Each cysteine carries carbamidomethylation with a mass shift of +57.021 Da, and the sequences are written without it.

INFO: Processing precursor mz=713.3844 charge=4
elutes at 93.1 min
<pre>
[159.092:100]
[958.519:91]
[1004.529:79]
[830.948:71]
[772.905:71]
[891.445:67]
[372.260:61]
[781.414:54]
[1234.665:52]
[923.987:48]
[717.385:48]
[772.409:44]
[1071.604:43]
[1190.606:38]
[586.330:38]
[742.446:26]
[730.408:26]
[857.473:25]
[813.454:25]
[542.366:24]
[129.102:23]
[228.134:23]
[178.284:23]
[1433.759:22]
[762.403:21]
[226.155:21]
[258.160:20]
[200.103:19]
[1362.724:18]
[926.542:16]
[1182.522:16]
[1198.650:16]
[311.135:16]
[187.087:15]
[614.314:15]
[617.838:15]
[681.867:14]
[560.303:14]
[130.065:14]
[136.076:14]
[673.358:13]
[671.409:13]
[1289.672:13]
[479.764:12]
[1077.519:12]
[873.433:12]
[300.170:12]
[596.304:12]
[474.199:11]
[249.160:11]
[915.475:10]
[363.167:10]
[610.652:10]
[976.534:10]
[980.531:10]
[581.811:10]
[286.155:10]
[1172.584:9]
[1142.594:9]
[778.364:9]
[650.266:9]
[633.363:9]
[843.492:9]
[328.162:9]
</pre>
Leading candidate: IKDYLEELWVQAQYITDAEGLPKK
Match probability: 90%
PTMs: none; Calculated monoisotopic mass: 2849.4851 Da; Precursor error: +8.2 ppm; Backbone bonds with an ion: 16 of 23; Protein: E3 ubiquitin-protein ligase RNF213 (RNF213, Q63HN8); Taxon: Homo sapiens; Precursor neutral mass: 2849.508 Da; Residues the ladder does not order: I1-L5, G20-L21, P22-K24
Peak identities:
129.10 y1-H2O
136.08 imm. Y
159.09 imm. W
200.10 QA internal
226.16 PK internal
228.13 VQ internal
258.16 WV-CO internal
286.16 WV internal
300.17 LW internal
328.16 QAQ internal
363.17 AQY internal
372.26 y3
479.76 y9^2
542.37 y5
617.84 y11^2
633.36 b5
671.41 y6
673.36 y12-NH3^2
681.87 y12^2
717.39 y13^2
742.45 y7
762.40 b6
772.41 y14-H2O^2
772.91 y14-NH3^2
781.41 y14^2
830.95 y15^2
857.47 y8
873.43 b7-H2O
891.45 b7
915.48 y16-NH3^2
923.99 y16^2
958.52 y9
976.53 a8
980.53 y17^2
1004.53 b8
1071.60 y10
1190.61 b9
1234.67 y11
1289.67 b10
1362.72 y12
1433.76 y13

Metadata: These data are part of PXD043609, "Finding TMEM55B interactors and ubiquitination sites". Source species: Homo sapiens. Experimental condition: strain: U2OS; material: cells; genotype: overexpression of TMEM55B-GFP; extract: GFP immunoprecipitation, gel bands. Protein cleavage by trypsin. MS/MS on Orbitrap Fusion Lumos, fragmentation by HCD.